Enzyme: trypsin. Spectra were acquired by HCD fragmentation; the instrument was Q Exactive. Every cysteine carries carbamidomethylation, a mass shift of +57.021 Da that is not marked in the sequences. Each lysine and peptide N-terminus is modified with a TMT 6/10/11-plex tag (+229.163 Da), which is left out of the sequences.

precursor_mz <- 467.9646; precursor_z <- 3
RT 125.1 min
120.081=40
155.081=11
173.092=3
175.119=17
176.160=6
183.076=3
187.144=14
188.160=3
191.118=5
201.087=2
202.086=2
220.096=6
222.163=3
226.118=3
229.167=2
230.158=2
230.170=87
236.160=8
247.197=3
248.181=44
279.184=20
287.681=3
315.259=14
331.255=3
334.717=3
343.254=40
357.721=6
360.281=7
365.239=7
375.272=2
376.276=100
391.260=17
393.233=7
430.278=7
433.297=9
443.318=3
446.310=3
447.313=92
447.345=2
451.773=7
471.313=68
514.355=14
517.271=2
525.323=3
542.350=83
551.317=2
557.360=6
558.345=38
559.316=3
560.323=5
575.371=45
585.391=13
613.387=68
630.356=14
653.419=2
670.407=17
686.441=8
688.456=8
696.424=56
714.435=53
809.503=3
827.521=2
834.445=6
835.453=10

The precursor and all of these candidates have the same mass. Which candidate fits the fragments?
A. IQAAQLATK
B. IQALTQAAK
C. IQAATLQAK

C, that is, IQAATLQAK.

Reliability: 0.99
Matched peaks: 376.28 is y1, 447.31 is y2, 575.37 is y3, 688.46 is y4, 343.25 is b1, 471.31 is b2, 542.35 is b3, 613.39 is b4, 714.44 is b5, 827.52 is b6, 557.36 is y3-H2O, 558.35 is y3-NH3, 525.32 is b3-NH3, 696.42 is b5-H2O, 809.50 is b6-H2O, 315.26 is a1, 443.32 is a2, 514.36 is a3, 585.39 is a4, 686.44 is a5, 155.08 is int. AT-H2O, 173.09 is int. AT, 230.17 is tag ion